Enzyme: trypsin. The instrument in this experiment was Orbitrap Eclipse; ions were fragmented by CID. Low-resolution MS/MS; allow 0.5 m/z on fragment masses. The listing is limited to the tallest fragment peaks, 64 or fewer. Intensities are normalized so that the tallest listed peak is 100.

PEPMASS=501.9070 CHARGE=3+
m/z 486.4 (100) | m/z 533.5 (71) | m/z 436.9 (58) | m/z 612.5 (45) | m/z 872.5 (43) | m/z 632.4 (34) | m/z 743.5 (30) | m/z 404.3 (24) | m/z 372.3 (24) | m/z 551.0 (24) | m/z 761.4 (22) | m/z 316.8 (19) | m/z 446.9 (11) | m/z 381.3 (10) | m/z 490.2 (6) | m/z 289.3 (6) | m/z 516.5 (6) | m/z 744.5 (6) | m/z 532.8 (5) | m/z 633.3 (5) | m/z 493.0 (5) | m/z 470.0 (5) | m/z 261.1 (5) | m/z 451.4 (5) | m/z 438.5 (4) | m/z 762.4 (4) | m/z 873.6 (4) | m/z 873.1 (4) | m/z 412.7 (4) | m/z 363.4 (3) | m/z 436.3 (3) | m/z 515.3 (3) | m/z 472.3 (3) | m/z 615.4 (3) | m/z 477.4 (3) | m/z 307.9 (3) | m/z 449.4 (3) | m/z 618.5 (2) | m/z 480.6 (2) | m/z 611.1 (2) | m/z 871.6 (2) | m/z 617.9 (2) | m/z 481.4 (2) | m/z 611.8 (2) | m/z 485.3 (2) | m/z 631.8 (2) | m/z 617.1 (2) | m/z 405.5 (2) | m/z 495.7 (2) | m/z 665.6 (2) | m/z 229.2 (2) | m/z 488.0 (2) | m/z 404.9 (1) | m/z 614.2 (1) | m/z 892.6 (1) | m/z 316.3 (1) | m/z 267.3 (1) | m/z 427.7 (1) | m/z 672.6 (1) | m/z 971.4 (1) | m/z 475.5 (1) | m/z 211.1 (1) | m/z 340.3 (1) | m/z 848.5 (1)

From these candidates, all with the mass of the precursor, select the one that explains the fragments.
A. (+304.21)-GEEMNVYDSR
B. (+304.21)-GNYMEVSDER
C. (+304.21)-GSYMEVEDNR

C, i.e. (+304.21)-GSYMEVEDNR.

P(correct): 99%
Peak annotations: [(289.3, "y2"), (316.8, "y5²⁺"), (372.3, "y6-H2O²⁺ or b4²⁺"), (381.3, "y6²⁺"), (404.3, "y3"), (436.9, "b5²⁺"), (446.9, "y7²⁺"), (449.4, "b2"), (477.4, "b6-H2O²⁺"), (486.4, "b6²⁺"), (515.3, "y4-H2O"), (533.5, "y4"), (551.0, "b7²⁺"), (612.5, "b3"), (632.4, "y5"), (633.3, "y5 M+1"), (743.5, "b4"), (744.5, "b4 M+1"), (761.4, "y6"), (762.4, "y6 M+1"), (872.5, "b5")]